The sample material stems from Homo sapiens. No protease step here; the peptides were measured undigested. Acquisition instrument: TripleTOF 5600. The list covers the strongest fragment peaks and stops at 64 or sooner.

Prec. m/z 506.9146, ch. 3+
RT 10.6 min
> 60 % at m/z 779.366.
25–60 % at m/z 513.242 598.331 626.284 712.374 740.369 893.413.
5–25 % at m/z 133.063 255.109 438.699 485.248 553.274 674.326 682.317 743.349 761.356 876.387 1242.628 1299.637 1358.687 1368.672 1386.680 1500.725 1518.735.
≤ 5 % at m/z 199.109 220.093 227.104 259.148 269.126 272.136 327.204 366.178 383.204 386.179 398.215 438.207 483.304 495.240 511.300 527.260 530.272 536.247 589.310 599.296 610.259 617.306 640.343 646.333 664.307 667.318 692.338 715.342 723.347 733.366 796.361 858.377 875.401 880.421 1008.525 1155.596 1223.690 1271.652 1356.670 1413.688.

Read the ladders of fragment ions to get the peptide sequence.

The precursor's neutral mass is 1517.722 Da, given m/z 506.9146 and charge 3+.

Start at 19.018 (water plus a proton) and follow the y series from the C-terminus:
y1 133.063: +114.045 = N
y2 220.093: +87.030 = S
y? 667.318: +447.225 = an unassigned stretch
y? 796.361: +129.043 = E
y? 893.413: +97.052 = P
Intact peptide (MH+) less the final y ion: 625.32 = an unassigned stretch

Stepping through the b ions from the N-terminus, beginning from a proton (1.007):
b2 272.136: +271.129 = possibly D + R
b? 513.242: +241.106 = an unassigned stretch
b? 1008.525: +495.283 = an unassigned stretch
b? 1155.596: +147.071 = F
b? 1242.628: +87.032 = S
b? 1299.637: +57.009 = G
b? 1386.680: +87.043 = S
From the last b ion to the whole peptide (MH+ - H2O): 114.04 = N

From b 513.242, y 893.413 and the neutral mass: 113.08 = L/I
From b 1008.525, y 667.318 and the neutral mass: 156.11 = R

Putting the steps together: [271.129][241.106]LPERFSGSN. This is not a full sequence. L stands for leucine or isoleucine, which have the same mass.

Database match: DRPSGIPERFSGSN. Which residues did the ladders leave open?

DR weighs 271.128, for the gap of 271.129.
PSG weighs 241.106, for the gap of 241.106.
Total: 1517.722 Da calculated, 1517.722 Da from the precursor.

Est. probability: 99%
Marked peaks: 133.063: y1, 220.093: y2, 255.109: b2-17, 272.136: b2, 383.204: internal PER, 398.215: internal RPSG, 438.207: b4-18, 438.699: y8-17^2, 485.248: a5, 513.242: b5, 530.272: internal PERF, 617.306: internal PERFS, 667.318: y6, 674.326: internal PERFSG, 796.361: y7, 875.401: y8-18, 876.387: y8-17, 893.413: y8, 1008.525: b9, 1155.596: b10, 1242.628: b11, 1271.652: a12, 1299.637: b12, 1358.687: a13, 1368.672: b13-18, 1386.680: b13, 1518.735: precursor